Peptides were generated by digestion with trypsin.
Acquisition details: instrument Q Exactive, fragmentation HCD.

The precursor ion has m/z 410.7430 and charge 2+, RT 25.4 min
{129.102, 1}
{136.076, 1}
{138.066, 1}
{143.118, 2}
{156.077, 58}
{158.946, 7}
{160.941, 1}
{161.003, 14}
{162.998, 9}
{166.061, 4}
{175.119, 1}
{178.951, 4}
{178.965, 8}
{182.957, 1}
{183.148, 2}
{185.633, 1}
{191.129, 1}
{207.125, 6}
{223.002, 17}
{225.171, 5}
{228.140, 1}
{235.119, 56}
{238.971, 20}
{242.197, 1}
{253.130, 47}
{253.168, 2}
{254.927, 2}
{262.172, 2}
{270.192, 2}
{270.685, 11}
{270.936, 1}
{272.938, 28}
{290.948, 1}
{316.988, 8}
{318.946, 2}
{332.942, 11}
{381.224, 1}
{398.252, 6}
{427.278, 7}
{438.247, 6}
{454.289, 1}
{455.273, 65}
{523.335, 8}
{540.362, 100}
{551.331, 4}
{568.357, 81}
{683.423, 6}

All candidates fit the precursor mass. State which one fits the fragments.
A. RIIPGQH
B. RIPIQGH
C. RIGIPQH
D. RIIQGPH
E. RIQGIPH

RIQGIPH, candidate E. For the b and y ions, the match counts are 2 for A, 2 for B, 2 for C, 4 for D and 7 for E.

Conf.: 0.95
Fragment matches: 138.066 is y1-H2O, 156.077 is y1, 228.140 is b4++, 235.119 is y2-H2O, 242.197 is a2, 253.130 is y2, 253.168 is b2-NH3, 270.192 is b2, 381.224 is b3-NH3, 398.252 is b3, 427.278 is a4, 438.247 is b4-NH3, 455.273 is b4, 540.362 is a5, 551.331 is b5-NH3, 568.357 is b5